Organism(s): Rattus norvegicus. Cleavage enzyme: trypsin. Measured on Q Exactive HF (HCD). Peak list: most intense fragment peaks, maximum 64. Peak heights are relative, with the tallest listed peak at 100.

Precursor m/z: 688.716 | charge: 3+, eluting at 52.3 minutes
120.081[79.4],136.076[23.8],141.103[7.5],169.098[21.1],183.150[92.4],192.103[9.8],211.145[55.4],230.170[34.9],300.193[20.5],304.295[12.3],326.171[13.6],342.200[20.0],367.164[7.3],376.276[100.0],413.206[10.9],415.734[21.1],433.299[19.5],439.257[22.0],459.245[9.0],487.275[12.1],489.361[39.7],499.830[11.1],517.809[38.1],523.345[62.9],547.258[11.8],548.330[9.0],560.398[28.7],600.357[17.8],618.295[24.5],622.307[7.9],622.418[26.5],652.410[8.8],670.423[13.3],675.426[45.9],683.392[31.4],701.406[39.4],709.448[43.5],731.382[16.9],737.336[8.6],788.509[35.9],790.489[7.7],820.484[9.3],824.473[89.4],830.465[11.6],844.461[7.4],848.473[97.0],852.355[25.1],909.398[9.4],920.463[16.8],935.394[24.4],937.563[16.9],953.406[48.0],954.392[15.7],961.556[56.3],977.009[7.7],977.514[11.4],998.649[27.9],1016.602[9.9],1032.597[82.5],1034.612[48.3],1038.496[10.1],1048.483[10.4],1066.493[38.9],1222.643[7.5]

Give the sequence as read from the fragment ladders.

The uncharged mass of the precursor at m/z 688.716 (3+) is 2063.126 Da.

y-ion ladder, read starting at the C-terminus, from H2O plus a proton (19.018):
y1 376.276: +357.258 = K(+229.16)
y2 489.361: +113.085 = L/I
y3 560.398: +71.037 = A
y4 675.426: +115.028 = D
y5 788.509: +113.083 = L/I
y7 998.649: +210.140 = possibly L/I + P (order not shown)
Step from the last y ion to MH+: 1065.48 = a gap (residues unknown)

b series, read from the N-terminus, beginning at a proton (1.007):
b2 459.245: +458.238 = possibly D + N, after taking off the terminal +229.16 (order not shown)
b3 622.307: +163.062 = Y
b4 737.336: +115.029 = D
b5 852.355: +115.019 = D
b6 953.406: +101.051 = T
b7 1066.493: +113.087 = L/I

Sequence with mass gaps: <458.238>YDDTL<210.140>LDALK(+229.16). Mass does not tell L from I, so L stands for either.

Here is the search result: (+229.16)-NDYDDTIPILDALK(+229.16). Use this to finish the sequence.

- (+229.16)-ND: calculated 458.233, observed 458.238
- PI: calculated 210.137, observed 210.140
Its calculated mass is 2063.119 Da, and the precursor gives 2063.126.

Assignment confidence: 99%
Peak identities:
* 376.276 = y1
* 489.361 = y2
* 560.398 = y3
* 675.426 = y4
* 788.509 = y5
* 998.649 = y7
* 499.830 = y7++
* 459.245 = b2
* 622.307 = b3
* 737.336 = b4
* 852.355 = b5
* 953.406 = b6
* 1066.493 = b7
* 935.394 = b6-H2O
* 1048.483 = b7-H2O
* 1038.496 = a7
* 439.257 = int(PILD)
* 136.076 = immonium Y
* 230.170 = tag ion